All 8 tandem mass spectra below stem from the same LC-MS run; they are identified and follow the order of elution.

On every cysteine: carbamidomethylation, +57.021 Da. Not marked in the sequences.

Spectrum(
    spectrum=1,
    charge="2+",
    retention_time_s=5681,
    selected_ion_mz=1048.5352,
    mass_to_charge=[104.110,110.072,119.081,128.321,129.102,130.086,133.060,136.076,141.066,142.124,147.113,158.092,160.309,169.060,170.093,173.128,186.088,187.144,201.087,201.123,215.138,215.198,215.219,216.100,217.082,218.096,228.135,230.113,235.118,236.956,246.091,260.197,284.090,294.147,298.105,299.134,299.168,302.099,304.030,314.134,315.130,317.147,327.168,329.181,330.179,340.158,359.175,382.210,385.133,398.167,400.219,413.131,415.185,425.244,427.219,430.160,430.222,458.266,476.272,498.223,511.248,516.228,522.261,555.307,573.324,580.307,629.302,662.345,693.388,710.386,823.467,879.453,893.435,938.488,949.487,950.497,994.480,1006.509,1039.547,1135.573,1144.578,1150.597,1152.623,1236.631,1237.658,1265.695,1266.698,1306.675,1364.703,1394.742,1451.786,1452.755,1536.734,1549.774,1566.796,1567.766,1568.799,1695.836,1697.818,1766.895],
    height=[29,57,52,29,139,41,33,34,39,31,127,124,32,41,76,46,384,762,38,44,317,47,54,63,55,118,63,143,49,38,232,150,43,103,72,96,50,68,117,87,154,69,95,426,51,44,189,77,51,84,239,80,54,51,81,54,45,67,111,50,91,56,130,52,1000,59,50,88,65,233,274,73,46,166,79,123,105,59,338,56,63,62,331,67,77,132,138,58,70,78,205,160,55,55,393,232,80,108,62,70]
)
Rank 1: TINAEN[Deamidated]GEILTDLHPSELK selected as M+1
ID confidence: 90%
Could also be: none found
Monoisotopic mass: 2094.0481 Da; Cleavages seen: 16 of 18
Peak identities: y5 573.324 | a2 187.144 | b3 329.181 | y14 1566.796 | internal NA 186.088 | y9 1039.547 | y10 1152.623 | b2 215.138 | y7 823.467 | b4 400.219 | y6 710.386 | y13 1451.786 | y8 938.488 | internal NAE 315.130 | y2 260.197 | y1-H2O 129.102 | y11 isotope 1266.698 | y11 1265.695 | y1 147.113 | internal NA-CO 158.092 | y4 476.272 | y15 1695.836 | b5-H2O 511.248 | internal PSE 314.134 | internal PSEL 427.219 | y12 1394.742 | b4-H2O 382.210 | y16 1766.895 | internal EN[Deamidated]G 302.099 | y4-H2O 458.266 | internal IN 228.135 | H immonium 110.072 | internal TD 217.082 | y14-NH3 1549.774 | internal NAEN[Deamidated] 430.160 | internal N[Deamidated]GEI 415.185 | y5-H2O 555.307 | internal INA 299.168 | internal HP 235.118 | y1-NH3 130.086 | internal AE 201.087

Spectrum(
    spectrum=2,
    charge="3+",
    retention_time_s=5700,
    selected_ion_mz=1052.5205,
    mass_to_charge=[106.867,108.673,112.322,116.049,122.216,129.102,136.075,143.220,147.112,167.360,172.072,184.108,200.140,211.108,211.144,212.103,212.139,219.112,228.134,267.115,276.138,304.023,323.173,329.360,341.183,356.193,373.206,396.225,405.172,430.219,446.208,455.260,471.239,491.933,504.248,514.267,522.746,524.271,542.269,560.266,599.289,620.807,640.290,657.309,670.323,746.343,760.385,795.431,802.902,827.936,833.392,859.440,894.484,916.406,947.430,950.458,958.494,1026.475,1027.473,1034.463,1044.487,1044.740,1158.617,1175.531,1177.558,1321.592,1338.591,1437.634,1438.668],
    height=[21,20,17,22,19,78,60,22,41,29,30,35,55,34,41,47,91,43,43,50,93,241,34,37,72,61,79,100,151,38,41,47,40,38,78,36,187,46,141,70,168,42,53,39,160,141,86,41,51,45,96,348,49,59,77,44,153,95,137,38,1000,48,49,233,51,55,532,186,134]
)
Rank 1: M[Oxidation]KEVGGGAIVSLSSTGNLVYMPNYAGHGNSK selected as M+1
ID confidence: 99%
Could also be: none found
Monoisotopic mass: 3153.5223 Da; Cleavages seen: 16 of 30; Species: Helicobacter cinaedi
Peak identities: y10 1044.487 | y12 1338.591 | b9 859.440 | y11 1175.531 | y10++ 522.746 | y6 599.289 | y7 670.323 | b10 958.494 | b8 746.343 | y5 542.269 | y10-NH3 1027.473 | y8 833.392 | y10-H2O 1026.475 | b2 276.138 | b2-CH4SO 212.139 | b4 504.248 | y1-H2O 129.102 | y9 947.430 | b3-CH4SO 341.183 | Y immonium 136.075 | internal NL-CO 200.140 | b17++ 802.902 | b12 1158.617 | internal PN 212.103 | internal NL 228.134 | b9-CH4SO 795.431 | y1 147.112 | b10-NH3++ 471.239 | b7-H2O 657.309 | b9++ 430.219 | b11-H2O++ 514.267 | internal PN-CO 184.108 | internal GN 172.072

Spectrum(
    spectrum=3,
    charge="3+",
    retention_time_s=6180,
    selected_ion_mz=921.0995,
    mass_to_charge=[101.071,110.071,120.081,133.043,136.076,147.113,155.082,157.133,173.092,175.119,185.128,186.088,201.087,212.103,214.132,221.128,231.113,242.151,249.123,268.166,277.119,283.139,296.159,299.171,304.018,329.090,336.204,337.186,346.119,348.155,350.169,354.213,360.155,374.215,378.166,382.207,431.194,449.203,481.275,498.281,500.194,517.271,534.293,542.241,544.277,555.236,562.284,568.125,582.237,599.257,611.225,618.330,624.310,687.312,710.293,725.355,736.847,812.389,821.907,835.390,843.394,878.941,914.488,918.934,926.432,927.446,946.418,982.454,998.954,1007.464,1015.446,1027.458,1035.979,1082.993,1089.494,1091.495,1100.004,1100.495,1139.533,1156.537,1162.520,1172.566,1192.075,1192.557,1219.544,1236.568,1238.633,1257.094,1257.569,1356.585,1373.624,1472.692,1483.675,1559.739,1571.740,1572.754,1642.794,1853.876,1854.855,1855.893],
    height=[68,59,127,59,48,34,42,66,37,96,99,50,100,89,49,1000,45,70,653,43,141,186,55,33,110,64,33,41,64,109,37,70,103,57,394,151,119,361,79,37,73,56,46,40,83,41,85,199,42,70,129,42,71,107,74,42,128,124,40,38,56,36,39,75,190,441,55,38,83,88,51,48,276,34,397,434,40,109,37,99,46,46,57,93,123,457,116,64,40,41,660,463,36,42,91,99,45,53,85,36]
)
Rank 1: TFEALQGCPNAVVHFYNSTSYAQR selected as M+1
ID confidence: 98%
Could also be: none found
Monoisotopic mass: 2759.2762 Da; Cleavages seen: 19 of 23; Species: Helicobacter cinaedi
Peak identities: a2 221.128 | y11 1373.624 | b2 249.123 | y12 1472.692 | y10 1236.568 | y16++ 927.446 | y19-NH3++ 1091.495 | y9 1089.494 | b3 378.166 | b4 449.203 | y18++ 1035.979 | y8 926.432 | internal PNA 283.139 | internal PNAV 382.207 | internal FE 277.119 | y12++ 736.847 | F immonium 120.081 | y7 812.389 | y10-NH3 1219.544 | b4-H2O 431.194 | b10-H2O 1100.495 | internal FEA 348.155 | y11++ 687.312 | b3-H2O 360.155 | internal EA 201.087 | y13 isotope 1572.754 | internal AL 185.128 | y20++ 1156.537 | y1 175.119 | y13 1571.740 | internal PN 212.103 | y17++ 1007.464 | b5 562.284 | b5-H2O 544.277 | y17-NH3++ 998.954 | internal PNAVV 481.275 | y16-NH3++ 918.934 | y5 624.310 | internal LQ 242.151 | Q immonium 101.071 | internal AL-CO 157.133 | internal QGC 346.119 | H immonium 110.071 | C(cam) immonium 133.043 | y3 374.215 | y21++ 1192.075 | y16 1853.876 | internal QG 186.088 | Y immonium 136.076 | y18-NH3++ 1027.458 | a5 534.293 | b2-H2O 231.113 | y14 1642.794 | y6 725.355 | internal PNAVVH 618.330 | y11-NH3 1356.585 | y19++ 1100.004 | y14++ 821.907 | internal EA-CO 173.092 | a3 350.169 | internal LQG 299.171 | internal VVH 336.204

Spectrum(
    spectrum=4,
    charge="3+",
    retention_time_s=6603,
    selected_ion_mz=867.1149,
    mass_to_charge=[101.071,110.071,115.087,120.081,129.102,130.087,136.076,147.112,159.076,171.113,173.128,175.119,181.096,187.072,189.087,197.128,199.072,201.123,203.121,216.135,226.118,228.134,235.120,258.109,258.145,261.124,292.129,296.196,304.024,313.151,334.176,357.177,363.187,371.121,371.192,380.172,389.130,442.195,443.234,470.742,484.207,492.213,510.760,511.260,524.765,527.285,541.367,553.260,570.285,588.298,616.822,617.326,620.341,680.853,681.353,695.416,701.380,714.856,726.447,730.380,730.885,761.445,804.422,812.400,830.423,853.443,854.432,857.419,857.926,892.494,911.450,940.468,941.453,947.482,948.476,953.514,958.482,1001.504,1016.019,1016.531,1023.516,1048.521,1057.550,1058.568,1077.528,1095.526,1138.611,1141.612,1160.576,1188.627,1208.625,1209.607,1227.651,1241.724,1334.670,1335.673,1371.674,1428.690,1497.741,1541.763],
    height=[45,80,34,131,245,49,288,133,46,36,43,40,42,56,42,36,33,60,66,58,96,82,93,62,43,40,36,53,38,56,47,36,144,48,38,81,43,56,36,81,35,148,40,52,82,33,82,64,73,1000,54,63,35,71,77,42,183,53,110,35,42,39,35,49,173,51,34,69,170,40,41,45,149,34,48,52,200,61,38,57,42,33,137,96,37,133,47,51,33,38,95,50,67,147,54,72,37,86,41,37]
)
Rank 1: SKIYQASTSELYGLVQEIPQSEK selected as M+1
ID confidence: 99%
Could also be: none found
Monoisotopic mass: 2597.3225 Da; Cleavages seen: 13 of 22; Species: Helicobacter cinaedi
Peak identities: y5 588.298 | Y immonium 136.076 | y1-H2O 129.102 | y8 958.482 | y6 701.380 | y7 830.423 | y8-NH3 941.453 | y3 363.187 | y9 1057.550 | b10 1095.526 | y1 147.112 | internal PQ 226.118 | b11 1208.625 | b13 1428.690 | internal VQ 228.134 | y8-H2O++ 470.742 | y5-H2O 570.285 | y11 1227.651 | internal QE 258.109 | b2 216.135 | internal PQSE 442.195 | internal PQS 313.151 | b13++ 714.856 | y1-NH3 130.087 | b9-H2O 948.476 | internal LYG 334.176 | internal AS 159.076 | Q immonium 101.071 | y8-H2O 940.468 | y2-H2O 258.145 | internal ST 189.087 | internal QEI 371.192 | b12 1371.674 | b10-H2O 1077.528 | b14 1541.763 | internal VQE 357.177 | internal GL 171.113 | internal YQ 292.129 | b5 620.341

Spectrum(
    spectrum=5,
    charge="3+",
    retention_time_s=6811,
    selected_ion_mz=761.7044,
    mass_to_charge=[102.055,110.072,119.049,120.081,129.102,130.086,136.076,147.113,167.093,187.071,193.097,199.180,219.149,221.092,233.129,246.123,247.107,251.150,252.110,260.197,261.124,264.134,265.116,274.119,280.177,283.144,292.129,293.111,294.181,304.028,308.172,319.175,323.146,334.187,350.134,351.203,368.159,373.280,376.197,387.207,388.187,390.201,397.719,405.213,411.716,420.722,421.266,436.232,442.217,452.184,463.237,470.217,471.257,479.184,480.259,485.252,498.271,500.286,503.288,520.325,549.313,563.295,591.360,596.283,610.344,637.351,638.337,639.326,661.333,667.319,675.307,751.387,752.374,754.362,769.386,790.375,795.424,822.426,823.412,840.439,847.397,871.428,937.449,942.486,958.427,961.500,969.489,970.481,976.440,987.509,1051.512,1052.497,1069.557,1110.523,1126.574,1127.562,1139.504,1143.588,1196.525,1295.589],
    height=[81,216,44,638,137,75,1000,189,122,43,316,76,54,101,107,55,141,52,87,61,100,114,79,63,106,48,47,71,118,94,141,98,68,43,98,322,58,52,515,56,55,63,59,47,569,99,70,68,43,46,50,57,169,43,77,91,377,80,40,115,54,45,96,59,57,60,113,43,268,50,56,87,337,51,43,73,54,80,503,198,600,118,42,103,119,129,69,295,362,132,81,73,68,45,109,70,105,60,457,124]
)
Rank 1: QYILHNAFVGYEGEYFGFK selected as M+1
ID confidence: 99%
Could also be: none found
Monoisotopic mass: 2281.0844 Da; Cleavages seen: 14 of 18; Species: Helicobacter cinaedi
Peak identities: Y immonium 136.076 | F immonium 120.081 | y7 847.397 | b7-H2O++ 411.716 | b6-H2O++ 376.197 | b7-NH3 823.412 | y10 1196.525 | y4 498.271 | y8 976.440 | b6-NH3 752.374 | y3 351.203 | internal GY-CO 193.097 | b8-NH3 970.481 | y5 661.333 | H immonium 110.072 | b7 840.439 | y1 147.113 | y1-H2O 129.102 | b8 987.509 | y11 1295.589 | y8-H2O 958.427 | y2 294.181 | a2 264.134 | b10-NH3 1126.574 | y9 1139.504 | internal GY 221.092 | b7++ 420.722 | b5-H2O++ 319.175 | internal GYE 350.134 | b8-H2O++ 485.252 | internal HN 252.110 | b6-H2O 751.387 | E immonium 102.055 | b4-H2O 500.286 | b7-H2O 822.426 | internal YE-CO 265.116 | y4-H2O 480.259 | y1-NH3 130.086 | y6 790.375 | internal YE 293.111 | b8-H2O 969.489 | internal HNA 323.146 | internal LHNA 436.232 | b2-H2O 274.119 | b5-H2O 637.351 | b10 1143.588 | internal YFG 368.159 | internal HNAF 470.217 | b3-H2O 387.207 | b3-NH3 388.187 | internal LH 251.150 | b2 292.129 | b3 405.213 | b10-H2O++ 563.295 | internal EG 187.071

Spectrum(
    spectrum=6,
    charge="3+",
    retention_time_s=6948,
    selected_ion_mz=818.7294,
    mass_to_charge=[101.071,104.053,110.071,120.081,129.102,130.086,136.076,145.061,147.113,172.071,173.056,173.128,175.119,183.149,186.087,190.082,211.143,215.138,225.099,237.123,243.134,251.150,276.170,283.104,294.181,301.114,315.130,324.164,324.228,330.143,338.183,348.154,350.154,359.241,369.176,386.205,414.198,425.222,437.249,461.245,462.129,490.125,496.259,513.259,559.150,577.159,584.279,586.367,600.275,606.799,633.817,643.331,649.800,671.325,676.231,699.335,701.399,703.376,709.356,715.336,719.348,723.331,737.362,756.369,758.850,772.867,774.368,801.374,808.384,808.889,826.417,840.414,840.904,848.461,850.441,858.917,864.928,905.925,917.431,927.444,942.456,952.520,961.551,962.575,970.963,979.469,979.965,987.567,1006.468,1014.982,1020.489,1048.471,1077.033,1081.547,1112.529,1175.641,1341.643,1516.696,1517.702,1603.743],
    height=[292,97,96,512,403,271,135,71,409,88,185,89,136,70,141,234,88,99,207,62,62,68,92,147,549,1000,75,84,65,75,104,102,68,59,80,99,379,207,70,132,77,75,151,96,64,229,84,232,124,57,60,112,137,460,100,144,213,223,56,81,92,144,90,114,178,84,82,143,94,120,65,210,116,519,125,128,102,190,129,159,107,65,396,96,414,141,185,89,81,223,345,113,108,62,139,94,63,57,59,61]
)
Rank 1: DGQLVSHIFDERNPAMFAMFK selected as M+1
ID confidence: 99%
Could also be: none found
Monoisotopic mass: 2452.1668 Da; Cleavages seen: 17 of 20; Species: Helicobacter cinaedi
Peak identities: b3 301.114 | y2 294.181 | F immonium 120.081 | y11++ 671.325 | y16++ 970.963 | y1 147.113 | y1-H2O 129.102 | b4 414.198 | y17++ 1020.489 | Q immonium 101.071 | y1-NH3 130.086 | b18++ 1014.982 | b15++ 840.414 | y3 425.222 | internal SH 225.099 | b16++ 905.925 | b17++ isotope 979.965 | b2 173.056 | y15++ 927.444 | y4 496.259 | b3-H2O 283.104 | b12++ 699.335 | internal GQ 186.087 | b17++ 979.469 | b10 1112.529 | y14++ 858.917 | b8 850.441 | b13++ 756.369 | y5 643.331 | y18++ 1077.033 | y8 942.456 | internal SHI 338.183 | a4 386.205 | M immonium 104.053 | b5 513.259 | H immonium 110.071 | b7-H2O 719.348 | y2-H2O 276.170 | b7 737.362 | internal VSH 324.164 | y6 774.368 | b18-NH3++ 1006.468 | b7++ 369.176 | a2 145.061 | internal LVSH 437.249 | internal HI 251.150 | internal AMF 350.154 | y11 1341.643 | y13 1603.743 | y10++ 606.799

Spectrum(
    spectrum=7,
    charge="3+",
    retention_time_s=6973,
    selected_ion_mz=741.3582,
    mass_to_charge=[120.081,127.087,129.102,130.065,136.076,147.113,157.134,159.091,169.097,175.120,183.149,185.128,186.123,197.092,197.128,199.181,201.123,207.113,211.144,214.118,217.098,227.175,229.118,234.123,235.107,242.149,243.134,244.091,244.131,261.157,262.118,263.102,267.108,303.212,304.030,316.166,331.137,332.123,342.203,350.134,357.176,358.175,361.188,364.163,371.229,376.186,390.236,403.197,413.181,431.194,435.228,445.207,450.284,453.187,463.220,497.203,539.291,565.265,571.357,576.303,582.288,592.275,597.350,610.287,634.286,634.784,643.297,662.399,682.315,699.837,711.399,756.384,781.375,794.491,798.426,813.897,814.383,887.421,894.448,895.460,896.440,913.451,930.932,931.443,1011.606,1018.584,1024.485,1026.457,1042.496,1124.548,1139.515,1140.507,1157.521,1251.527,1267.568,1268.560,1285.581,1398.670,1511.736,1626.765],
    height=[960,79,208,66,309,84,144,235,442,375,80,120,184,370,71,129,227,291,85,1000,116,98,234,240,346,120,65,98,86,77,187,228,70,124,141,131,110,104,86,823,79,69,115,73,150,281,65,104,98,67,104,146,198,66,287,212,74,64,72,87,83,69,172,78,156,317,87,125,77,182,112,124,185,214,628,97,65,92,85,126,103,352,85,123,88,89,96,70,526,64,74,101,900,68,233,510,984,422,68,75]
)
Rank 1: VNFSFDLIQDEDSNFFKR selected as M+1
ID confidence: 99%
Could also be: none found
Monoisotopic mass: 2220.0487 Da; Cleavages seen: 16 of 17
Peak identities: b2 214.118 | y10 1285.581 | F immonium 120.081 | y9 1157.521 | internal SFD 350.134 | y6 798.426 | y8 1042.496 | y10-NH3 1268.560 | y11 1398.670 | y1 175.120 | b2-NH3 197.092 | y7 913.451 | internal FS 235.107 | y10-NH3++ 634.784 | internal FS-CO 207.113 | internal SFDL 463.220 | internal FDL 376.186 | internal NF-CO 234.123 | internal DL 229.118 | y10-H2O 1267.568 | internal FD 263.102 | internal DL-CO 201.123 | internal FSFD 497.203 | y3 450.284 | internal NF 262.118 | a2 186.123 | y11++ 699.837 | y4 597.350 | y10-H2O++ 634.286 | internal LI-CO 199.181 | y7-H2O 895.460 | y12++ 756.384 | y2 303.212 | internal IQ 242.149 | internal FS-H2O 217.098 | b3 361.188 | y5 711.399 | internal SFD-H2O 332.123 | y7-NH3 896.440 | y9-NH3 1140.507 | internal LI 227.175 | internal QD 244.091 | y13++ 813.897 | y8-H2O 1024.485 | y14++ 887.421 | y10++ 643.297 | internal DLI 342.203 | y15++ 930.932 | internal IQD 357.176 | y13 1626.765 | y9-H2O 1139.515 | y12 1511.736 | b4-NH3 431.194

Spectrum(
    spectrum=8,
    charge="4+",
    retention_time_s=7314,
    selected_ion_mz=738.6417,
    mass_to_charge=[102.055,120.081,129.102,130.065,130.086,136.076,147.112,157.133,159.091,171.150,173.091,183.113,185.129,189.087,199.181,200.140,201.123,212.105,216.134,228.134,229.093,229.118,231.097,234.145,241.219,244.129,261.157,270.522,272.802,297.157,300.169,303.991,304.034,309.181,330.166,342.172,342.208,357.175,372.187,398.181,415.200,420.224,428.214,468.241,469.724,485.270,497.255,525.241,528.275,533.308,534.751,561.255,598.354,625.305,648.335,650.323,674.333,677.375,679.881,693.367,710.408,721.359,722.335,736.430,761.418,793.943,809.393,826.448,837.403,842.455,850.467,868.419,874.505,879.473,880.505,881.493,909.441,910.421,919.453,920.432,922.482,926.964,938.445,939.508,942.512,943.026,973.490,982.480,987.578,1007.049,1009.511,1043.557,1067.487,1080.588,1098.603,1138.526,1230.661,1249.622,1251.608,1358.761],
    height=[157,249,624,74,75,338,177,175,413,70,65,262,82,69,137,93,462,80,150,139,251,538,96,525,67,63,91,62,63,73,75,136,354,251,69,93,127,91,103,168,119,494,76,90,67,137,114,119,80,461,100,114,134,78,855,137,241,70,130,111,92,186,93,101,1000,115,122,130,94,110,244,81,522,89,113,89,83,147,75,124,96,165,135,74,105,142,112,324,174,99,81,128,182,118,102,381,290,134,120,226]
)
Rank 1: LDTSKEYTEAINNIKDQLLIDLWSK selected as M+1
ID confidence: 99%
Could also be: none found
Monoisotopic mass: 2949.5335 Da; Cleavages seen: 19 of 24
Peak identities: y6 761.418 | y5 648.335 | y1-H2O 129.102 | b2 229.118 | y2 234.145 | y7 874.505 | y3 420.224 | a2 201.123 | y4 533.308 | W immonium 159.091 | b10 1138.526 | Y immonium 136.076 | b17++ 982.480 | y10 1230.661 | internal NN 229.093 | y14++ 850.467 | b6 674.333 | y11 1358.761 | b9 1067.487 | y1 147.112 | internal AI-CO 157.133 | y8 987.578 | E immonium 102.055 | y2-H2O 216.134 | internal IN 228.134 | internal IKDQ 485.270 | b8 938.445 | y11++ 679.881 | b8-H2O 920.432 | b11 1251.608 | internal DLW 415.200 | b9-H2O++ 525.241 | b10-NH3++ 561.255 | b17-H2O++ 973.490 | internal KDQ 372.187 | y9-NH3 1098.603 | y12++ 736.430 | y17++ 1007.049 | internal TE 231.097 | b7 837.403 | internal IN-CO 200.140 | internal DQL 357.175 | b16-H2O++ 909.441 | internal AI 185.129 | internal EAIN 428.214 | internal LW 300.169 | y1-NH3 130.086 | internal TS 189.087 | b3 330.166 | b8++ 469.724 | internal KD 244.129

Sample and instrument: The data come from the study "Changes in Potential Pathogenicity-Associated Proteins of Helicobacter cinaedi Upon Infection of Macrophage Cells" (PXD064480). In terms of species, the sample is from Helicobacter cinaedi CCUG 18818 = ATCC BAA-847. The sample: strain: ATCC BAA-847. Digestion was done with trypsin. The instrument used was Q Exactive HF.